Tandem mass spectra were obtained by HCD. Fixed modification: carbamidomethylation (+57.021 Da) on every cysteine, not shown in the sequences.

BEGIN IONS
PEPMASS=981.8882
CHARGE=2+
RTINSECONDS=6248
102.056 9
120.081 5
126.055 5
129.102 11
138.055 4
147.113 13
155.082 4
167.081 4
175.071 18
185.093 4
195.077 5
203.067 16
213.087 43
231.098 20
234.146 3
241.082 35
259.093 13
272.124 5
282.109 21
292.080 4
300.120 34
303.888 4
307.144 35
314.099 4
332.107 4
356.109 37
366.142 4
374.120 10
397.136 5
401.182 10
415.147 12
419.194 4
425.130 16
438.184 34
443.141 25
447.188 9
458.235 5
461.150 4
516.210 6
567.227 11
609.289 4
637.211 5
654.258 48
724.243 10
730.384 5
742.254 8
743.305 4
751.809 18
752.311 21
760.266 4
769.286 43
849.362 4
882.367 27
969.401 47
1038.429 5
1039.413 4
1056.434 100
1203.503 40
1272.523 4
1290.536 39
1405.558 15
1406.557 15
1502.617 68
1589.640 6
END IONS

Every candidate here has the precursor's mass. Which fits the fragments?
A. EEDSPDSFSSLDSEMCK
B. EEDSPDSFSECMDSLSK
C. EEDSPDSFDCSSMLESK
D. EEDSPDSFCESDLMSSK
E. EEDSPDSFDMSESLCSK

A, that is, EEDSPDSFSSLDSEMCK. Ion matches (b and y): 19 for A, 14 for B, 13 for C, 13 for D and 13 for E.

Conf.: 99%
Annotated peaks:
1056.43 → y(9)
1502.62 → y(13)
654.26 → y(5)
969.40 → y(8)
769.29 → y(6)
213.09 → int PD
1203.50 → y(10)
1290.54 → y(11)
356.11 → b(3)-H2O
241.08 → b(2)-H2O
307.14 → y(2)
438.18 → y(3)
300.12 → int DSP
882.37 → y(7)
443.14 → b(4)-H2O
752.31 → y(13)²⁺ M+1
282.11 → int DSP-H2O
231.10 → a(2)
175.07 → int SS
751.81 → y(13)²⁺
203.07 → int DS
1406.56 → y(12) M+1
1405.56 → y(12)
147.11 → y(1)
259.09 → b(2)
415.15 → int DSPD
567.23 → y(4)
129.10 → y(1)-H2O
374.12 → b(3)
447.19 → int PDSF
102.06 → a(1)
742.25 → b(7)-H2O
1589.64 → y(14)
1038.43 → y(9)-H2O
120.08 → imm. F
1272.52 → y(11)-H2O
185.09 → int SP
760.27 → b(7)
167.08 → int SP-H2O
332.11 → int EDS
314.10 → int EDS-H2O
292.08 → int MC
461.15 → b(4)
743.31 → y(13)-NH3²⁺
1039.41 → y(9)-NH3